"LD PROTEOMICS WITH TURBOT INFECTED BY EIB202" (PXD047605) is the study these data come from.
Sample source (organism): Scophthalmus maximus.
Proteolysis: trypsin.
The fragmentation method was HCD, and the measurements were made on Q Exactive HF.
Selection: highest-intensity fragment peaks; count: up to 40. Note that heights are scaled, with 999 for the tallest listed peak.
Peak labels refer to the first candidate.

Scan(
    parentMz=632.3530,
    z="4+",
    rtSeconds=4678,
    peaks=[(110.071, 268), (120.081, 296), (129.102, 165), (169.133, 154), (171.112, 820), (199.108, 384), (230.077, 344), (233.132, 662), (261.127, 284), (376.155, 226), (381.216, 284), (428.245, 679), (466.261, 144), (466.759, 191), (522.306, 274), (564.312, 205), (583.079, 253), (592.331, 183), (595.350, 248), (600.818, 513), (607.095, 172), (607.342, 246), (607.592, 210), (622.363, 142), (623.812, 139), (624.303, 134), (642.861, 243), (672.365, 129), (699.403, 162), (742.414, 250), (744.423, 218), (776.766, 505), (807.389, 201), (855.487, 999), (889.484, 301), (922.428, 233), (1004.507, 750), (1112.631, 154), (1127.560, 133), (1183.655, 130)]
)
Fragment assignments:
522.306 y4
855.487 y7
428.245 y7^2
1112.631 y10
1183.655 y11
592.331 y11^2
642.861 y12^2
699.403 y13^2
744.423 y20^3
776.766 y21^3
607.095 y22^4
199.108 b2
672.365 b12^2
171.112 a2
110.071 imm H
120.081 imm F
607.342 y22^4 M+1
607.592 y22^4 M+2
ID: TPPPELLHMLITAGSIPHVTVFR
Match confidence: good, 90%
Modified residues: none
Elemental formula: C117H188N30O30S
Intensity explained: 50%
Bond coverage: 9 of 22
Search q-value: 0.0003
Likely interfering peptide: M[Oxidation]LDFFTIFSK, charge 2, m/z 632.82; its peaks: b2 261.127, b3 376.155, y3 381.216, y5 595.350, y6 742.414, y7 889.484, y8 1004.507